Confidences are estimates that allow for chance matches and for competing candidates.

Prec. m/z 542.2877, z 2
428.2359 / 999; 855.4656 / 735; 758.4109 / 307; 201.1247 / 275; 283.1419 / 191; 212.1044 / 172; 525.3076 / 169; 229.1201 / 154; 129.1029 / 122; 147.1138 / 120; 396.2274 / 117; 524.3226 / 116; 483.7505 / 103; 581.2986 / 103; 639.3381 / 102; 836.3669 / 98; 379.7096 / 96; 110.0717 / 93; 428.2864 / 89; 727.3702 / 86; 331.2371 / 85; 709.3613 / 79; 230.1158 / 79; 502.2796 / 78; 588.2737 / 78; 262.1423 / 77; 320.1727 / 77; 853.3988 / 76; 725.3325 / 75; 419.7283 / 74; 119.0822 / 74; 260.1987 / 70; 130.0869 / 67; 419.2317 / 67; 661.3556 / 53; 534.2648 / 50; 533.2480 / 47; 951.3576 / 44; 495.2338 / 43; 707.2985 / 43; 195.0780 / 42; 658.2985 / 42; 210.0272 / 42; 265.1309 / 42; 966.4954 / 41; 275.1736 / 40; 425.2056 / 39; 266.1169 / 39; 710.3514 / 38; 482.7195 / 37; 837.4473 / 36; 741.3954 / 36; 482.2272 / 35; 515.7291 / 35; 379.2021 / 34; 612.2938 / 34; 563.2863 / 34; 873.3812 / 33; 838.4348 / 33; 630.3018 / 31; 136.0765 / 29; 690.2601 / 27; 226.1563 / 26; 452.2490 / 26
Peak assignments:
129.1029,y1-H2O
130.0869,y1-NH3
147.1138,y1
201.1247,a2
226.1563,internal PK
229.1201,b2
275.1736,y2
379.7096,y6++
419.2317,y7-H2O++
428.2359,y7++
483.7505,y8-H2O++
581.2986,internal PPKEE
661.3556,y5
709.3613,internal PPKEEQ
758.4109,y6
837.4473,y7-H2O
838.4348,y7-NH3
855.4656,y7
966.4954,y8-H2O
Peptide call: VEPPKEEQK
Estimated probability: 0.99
Formula: C47H78N12O17
From protein: Heat shock 70 kDa protein 4 (HSPA4, P34932)
Position in protein: 790-798
Precursor neutral mass: 1082.561 Da
Stretches of unproven order: V1-E2, K5-E7

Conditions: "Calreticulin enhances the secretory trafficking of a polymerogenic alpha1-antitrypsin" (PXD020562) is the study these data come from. Sample species: Homo sapiens. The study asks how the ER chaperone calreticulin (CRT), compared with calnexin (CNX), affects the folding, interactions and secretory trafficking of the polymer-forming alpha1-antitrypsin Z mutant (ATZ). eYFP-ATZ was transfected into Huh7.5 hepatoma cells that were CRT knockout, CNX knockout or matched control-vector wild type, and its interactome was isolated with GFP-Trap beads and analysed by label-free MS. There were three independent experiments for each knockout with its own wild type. Sample details: strain: Huh7.5; material: hepatoma cells; treatment: transfected with eYFP-ATZ; extract: GFP-Trap pull-down of eYFP-ATZ. The protease used was trypsin. The fragments were produced by HCD.